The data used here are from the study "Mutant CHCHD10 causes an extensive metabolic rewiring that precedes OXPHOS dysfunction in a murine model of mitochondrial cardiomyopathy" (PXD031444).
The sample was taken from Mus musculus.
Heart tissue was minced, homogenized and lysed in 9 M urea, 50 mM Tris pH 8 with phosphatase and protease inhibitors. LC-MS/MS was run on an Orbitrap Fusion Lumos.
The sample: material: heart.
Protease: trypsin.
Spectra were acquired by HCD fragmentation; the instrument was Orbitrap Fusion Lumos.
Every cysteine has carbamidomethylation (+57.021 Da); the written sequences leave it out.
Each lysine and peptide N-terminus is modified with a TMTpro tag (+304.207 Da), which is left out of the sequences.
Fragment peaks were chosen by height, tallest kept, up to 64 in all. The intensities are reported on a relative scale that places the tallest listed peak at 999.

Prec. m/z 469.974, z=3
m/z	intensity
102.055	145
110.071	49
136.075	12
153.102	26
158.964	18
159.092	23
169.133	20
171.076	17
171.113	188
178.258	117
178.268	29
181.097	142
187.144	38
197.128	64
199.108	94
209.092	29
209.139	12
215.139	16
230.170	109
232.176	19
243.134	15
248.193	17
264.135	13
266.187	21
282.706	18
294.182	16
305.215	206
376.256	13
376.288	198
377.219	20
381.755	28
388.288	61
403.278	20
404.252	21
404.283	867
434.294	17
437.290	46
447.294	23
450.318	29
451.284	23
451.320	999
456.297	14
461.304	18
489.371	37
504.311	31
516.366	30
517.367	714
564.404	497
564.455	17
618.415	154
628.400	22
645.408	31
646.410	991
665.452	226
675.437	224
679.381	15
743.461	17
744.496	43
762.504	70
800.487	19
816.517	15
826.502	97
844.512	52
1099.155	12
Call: VLEPTLK
Confidence in the match: 0.99
Alternative assignments: n/a
Mods: only the fixed ones; Molecular formula: C53[13C]14H116N10[15N]4O17; Calculated mass: 1406.8994 Da; Share of listed intensity explained: 83%; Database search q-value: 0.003; From protein: Vitamin D-binding protein (Gc, P21614); Residues: 364-370; Species: Mus musculus; Observed mass: 1406.900 Da; Order not shown by the fragments: none
Assignments: 451.320: y1+; 646.410: b3+; 404.283: b1+; 517.367: b2+; 564.404: y2+; 665.452: y3+; 305.215: intact tag; 376.288: a1+; 171.113: internal-PT-CO; 618.415: a3+; 102.055: imm(E); 181.097: internal-PT-H2O; 826.502: b5-H2O+; 199.108: internal-PT; 762.504: y4+; 197.128: internal-TL-H2O; 844.512: b5+; 744.496: y4-H2O+; 187.144: internal-TL-CO; 489.371: a2+; 381.755: y4++; 628.400: b3-H2O+; 282.706: y2++; 434.294: y1-NH3+; 743.461: b4+; 215.139: internal-TL; 243.134: internal-LE; 816.517: a5+